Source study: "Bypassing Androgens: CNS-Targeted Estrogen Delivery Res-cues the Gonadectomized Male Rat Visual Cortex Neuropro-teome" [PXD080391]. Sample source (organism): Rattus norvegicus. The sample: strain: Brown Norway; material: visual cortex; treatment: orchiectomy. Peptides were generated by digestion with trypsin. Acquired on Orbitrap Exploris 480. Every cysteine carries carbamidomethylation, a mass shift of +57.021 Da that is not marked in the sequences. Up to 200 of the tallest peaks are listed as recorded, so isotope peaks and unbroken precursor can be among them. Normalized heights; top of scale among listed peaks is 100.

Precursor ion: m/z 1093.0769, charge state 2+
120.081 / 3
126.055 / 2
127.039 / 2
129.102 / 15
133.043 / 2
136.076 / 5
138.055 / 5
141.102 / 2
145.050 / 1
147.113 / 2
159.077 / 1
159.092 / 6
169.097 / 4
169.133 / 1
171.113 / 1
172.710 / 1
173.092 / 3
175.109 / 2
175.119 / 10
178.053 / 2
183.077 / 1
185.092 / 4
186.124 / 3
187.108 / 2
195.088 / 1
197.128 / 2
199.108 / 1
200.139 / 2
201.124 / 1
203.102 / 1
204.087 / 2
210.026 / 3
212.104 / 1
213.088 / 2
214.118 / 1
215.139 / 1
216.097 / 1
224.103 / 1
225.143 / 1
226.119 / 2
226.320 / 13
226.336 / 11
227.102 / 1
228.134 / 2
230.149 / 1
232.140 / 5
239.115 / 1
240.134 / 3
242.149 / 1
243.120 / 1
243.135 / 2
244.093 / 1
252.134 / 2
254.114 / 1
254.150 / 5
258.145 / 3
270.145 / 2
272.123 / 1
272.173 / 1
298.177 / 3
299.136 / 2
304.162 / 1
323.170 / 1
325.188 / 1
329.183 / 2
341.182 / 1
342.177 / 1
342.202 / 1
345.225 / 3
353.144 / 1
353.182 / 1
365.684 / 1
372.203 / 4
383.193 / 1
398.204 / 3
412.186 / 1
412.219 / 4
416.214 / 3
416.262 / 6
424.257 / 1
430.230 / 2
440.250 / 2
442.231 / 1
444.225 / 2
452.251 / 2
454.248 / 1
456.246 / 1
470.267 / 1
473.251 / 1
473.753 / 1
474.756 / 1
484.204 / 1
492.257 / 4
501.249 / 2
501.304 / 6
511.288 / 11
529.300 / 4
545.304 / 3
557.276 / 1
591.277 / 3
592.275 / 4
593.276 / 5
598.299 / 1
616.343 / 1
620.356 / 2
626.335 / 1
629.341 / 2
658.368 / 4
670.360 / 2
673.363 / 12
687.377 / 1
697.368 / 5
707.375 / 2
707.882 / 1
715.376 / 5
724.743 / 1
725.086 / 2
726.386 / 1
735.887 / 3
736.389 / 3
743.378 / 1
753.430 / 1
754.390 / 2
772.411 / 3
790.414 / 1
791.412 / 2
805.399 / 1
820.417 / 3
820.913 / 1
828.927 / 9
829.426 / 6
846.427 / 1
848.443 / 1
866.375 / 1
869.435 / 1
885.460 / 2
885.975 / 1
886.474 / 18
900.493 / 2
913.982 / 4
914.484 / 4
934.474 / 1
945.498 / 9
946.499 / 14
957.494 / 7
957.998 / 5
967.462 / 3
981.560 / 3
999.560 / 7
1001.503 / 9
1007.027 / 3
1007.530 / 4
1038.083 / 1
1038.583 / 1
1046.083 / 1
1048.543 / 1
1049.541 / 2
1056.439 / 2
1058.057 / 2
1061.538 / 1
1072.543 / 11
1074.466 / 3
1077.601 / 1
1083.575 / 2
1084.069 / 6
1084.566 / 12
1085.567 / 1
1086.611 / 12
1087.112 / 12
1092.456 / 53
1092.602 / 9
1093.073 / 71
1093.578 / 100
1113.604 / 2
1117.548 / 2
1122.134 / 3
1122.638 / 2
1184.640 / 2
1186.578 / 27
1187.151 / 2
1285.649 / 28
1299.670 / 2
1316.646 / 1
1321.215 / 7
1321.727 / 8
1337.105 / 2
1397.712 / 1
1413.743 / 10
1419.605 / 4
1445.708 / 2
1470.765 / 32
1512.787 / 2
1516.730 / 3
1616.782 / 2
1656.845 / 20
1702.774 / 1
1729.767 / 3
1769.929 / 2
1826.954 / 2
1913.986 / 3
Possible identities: {"ATVSGLWGKVNADNVGAEALGR": "99%"}
Molecular formula: C94H153N29O31 | Monoisotopic mass: 2184.1287 Da | Error: +4.8 ppm | Explained intensity: 60% | Backbone bonds with an ion: 19 of 21 | From protein: Hemoglobin subunit beta-2 (P11517) | Position in protein: 10-31 | Order not fixed by the main ion series: A1-T2, N14-V15
Explained peaks: immonium W (159.092), VS-H2O internal (169.097), GL internal (171.113), b2 (173.092), y1 (175.119), GK internal (186.124), VS internal (187.108), TV internal (201.124), VN internal (214.118), VGA internal (228.134), y2 (232.140), SGL-H2O internal (240.134), ALG internal (242.149), AEA-H2O internal (254.114), b3-H2O (254.150), SGL internal (258.145), AEA internal (272.123), b4-H2O (341.182), NVGA internal (342.177), y3 (345.225), WGK internal (372.203), b5-H2O (398.204), b5 (416.214), y4 (416.262), SGLW internal (444.225), a6 (501.304), b6-H2O (511.288), b6 (529.300), y5 (545.304), y6 (616.343), y7 (673.363), b7-H2O (697.368), y14^2 (707.375), y14^2 M+1 (707.882), b7 (715.376), y15^2 (735.887), y15^2 M+1 (736.389), b8-H2O (754.390), y16-NH3^2 (820.417), y16-NH3^2 M+1 (820.913), y16^2 (828.927), y16^2 M+1 (829.426), y9 (886.474), b9 (900.493), y18^2 (913.982), y18^2 M+1 (914.484), y19^2 (957.494), y19^2 M+1 (957.998), b10-H2O (981.560), b10 (999.560), y10 (1001.503), y20^2 (1007.027), y20^2 M+1 (1007.530), y21-H2O^2 (1048.543), y11 (1072.543), precursor-H2O^2 (1084.069), precursor-NH3^2 (1084.566), precursor^2 (1093.073), precursor^2 M+1 (1093.578), b11 (1113.604), b12 (1184.640), y12 (1186.578), y13 (1285.649), b13 (1299.670), y14 (1413.743), y15 (1470.765), b15 (1512.787), y16 (1656.845), y17 (1769.929), y18 (1826.954), y19 (1913.986)